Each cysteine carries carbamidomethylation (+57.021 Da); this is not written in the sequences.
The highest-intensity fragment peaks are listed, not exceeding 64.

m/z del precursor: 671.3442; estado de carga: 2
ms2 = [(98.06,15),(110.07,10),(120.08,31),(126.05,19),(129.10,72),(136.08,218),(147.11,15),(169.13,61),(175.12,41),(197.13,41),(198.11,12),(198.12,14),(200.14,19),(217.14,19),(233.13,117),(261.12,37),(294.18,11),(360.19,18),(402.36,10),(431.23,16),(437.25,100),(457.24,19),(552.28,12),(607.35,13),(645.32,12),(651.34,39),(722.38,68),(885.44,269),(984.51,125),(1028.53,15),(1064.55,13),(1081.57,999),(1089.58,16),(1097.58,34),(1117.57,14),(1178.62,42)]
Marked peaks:
  136.08 Y immonium
  169.13 int. PV-CO
  175.12 y1
  197.13 int. PV
  233.13 a2
  261.12 b2
  294.18 int. PPV
  360.19 int. PVY
  431.23 int. PVYA
  437.25 y3
  457.24 b4
  552.28 y4
  645.32 int. PVYAVD
  651.34 y5
  722.38 y6
  885.44 y7
  984.51 y8
  1081.57 y9
  1178.62 y10
Suggested sequence: YPPVYAVDVYR (99%)
Precursor error: -2.0 ppm
Intensity explained: 87%
Bonds covered: 9 of 10
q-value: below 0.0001
Source protein: Sulfhydryl oxidase (A0A5K4FC78)
Species: Schistosoma mansoni
Order not shown by the fragments: V9-Y10

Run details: The sample comes from Schistosoma mansoni. Experimental condition: material: esophageal fragment of adult worm; time: adult, 45 days after mouse infection. The proteins underwent trypsin digestion. Instrument of acquisition: Q Exactive HF.